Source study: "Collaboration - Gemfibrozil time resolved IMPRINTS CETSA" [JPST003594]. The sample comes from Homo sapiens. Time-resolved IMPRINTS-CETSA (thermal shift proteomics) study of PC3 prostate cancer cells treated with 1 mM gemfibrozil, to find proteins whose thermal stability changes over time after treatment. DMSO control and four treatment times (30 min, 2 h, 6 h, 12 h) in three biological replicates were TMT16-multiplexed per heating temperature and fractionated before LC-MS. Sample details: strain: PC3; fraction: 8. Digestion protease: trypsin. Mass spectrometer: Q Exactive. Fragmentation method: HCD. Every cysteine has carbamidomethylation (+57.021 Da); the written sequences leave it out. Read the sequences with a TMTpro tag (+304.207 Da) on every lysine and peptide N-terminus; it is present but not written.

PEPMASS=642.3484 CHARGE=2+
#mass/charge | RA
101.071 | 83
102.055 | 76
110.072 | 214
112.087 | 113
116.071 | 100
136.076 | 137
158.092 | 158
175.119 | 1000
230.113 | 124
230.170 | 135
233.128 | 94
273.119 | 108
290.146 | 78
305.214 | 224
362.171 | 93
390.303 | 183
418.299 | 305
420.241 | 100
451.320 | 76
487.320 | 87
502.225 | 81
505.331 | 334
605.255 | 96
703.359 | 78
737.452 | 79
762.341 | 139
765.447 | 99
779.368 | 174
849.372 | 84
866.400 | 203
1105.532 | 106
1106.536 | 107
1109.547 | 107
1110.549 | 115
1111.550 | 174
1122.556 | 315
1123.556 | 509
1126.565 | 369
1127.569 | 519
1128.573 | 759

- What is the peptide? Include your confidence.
  ISPYTQDR
Confidence: almost certain

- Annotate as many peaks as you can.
  175.12 -> y1 | 505.33 -> b2 | 418.30 -> b1 | 305.21 -> intact tag | 866.40 -> y7 | 390.30 -> a1 | 779.37 -> y6 | 158.09 -> y1-17 | 762.34 -> y6-17 | 136.08 -> immonium Y | 112.09 -> immonium R-17 | 273.12 -> y2-17 | 765.45 -> b4 | 605.26 -> internal PYTQD | 362.17 -> internal PYT | 487.32 -> b2-18 | 849.37 -> y7-17 | 101.07 -> immonium Q | 502.23 -> y4-17 | 737.45 -> a4 | 290.15 -> y2